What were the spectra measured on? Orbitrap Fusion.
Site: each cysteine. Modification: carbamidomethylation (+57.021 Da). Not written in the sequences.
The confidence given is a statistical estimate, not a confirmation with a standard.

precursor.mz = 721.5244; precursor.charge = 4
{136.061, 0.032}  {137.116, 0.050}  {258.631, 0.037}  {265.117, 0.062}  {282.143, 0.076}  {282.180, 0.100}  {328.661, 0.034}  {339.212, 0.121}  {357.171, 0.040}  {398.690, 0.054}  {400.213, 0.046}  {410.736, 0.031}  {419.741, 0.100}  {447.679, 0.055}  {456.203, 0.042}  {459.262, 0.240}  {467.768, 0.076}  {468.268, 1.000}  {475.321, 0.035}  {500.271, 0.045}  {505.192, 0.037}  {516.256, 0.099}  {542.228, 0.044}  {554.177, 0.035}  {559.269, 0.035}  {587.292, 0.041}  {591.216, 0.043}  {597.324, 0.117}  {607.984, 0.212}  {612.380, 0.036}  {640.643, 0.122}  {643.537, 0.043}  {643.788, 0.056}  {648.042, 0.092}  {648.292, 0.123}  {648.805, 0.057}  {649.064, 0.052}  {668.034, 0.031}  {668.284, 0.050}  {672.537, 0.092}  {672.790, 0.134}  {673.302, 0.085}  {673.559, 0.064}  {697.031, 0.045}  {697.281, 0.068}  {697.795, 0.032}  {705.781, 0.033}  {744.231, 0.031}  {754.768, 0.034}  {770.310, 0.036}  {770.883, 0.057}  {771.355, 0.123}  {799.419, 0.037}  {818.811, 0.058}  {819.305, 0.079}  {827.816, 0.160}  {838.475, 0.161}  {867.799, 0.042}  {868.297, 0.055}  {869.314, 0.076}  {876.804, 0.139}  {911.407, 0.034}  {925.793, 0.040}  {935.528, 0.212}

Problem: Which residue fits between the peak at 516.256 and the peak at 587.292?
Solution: The two peaks differ by 71.036; this matches alanine (A), residue mass 71.037.

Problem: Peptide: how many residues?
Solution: Length: 24 residues.

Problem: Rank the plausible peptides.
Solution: DR(+10.01)PHAS(+79.97)GT(+79.97)DGDES(+79.97)EEDPPEHK(+8.01)PSK(+8.01)
Chance of being right: 0.99

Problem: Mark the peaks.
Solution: y3 339.212; y4 475.321; y5 612.380; y7 838.475; y7++ 419.741; y8 935.528; y8++ 468.268; b2 282.143; b4 516.256; b4++ 258.631; b5 587.292; b9++ 554.177; y1-H2O 137.116; y7-H2O++ 410.736; y8-H2O++ 459.262; b2-NH3 265.117; b6-H3PO4++ 328.661; b7-H3PO4++ 357.171; b8-H3PO4++ 447.679; b9-H3PO4++ 505.192; b11-H3PO4++ 591.216; b16-H3PO4++ 925.793; parent-H3PO4++++ 697.031; int. PEHK(+8.01) 500.271; int. PPEHK(+8.01) 597.324; parent-H3PO4++++ M+1 697.281

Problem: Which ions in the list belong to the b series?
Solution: b2, b4, b5 and b9.

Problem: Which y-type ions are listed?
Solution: y3, y4, y5, y7 and y8.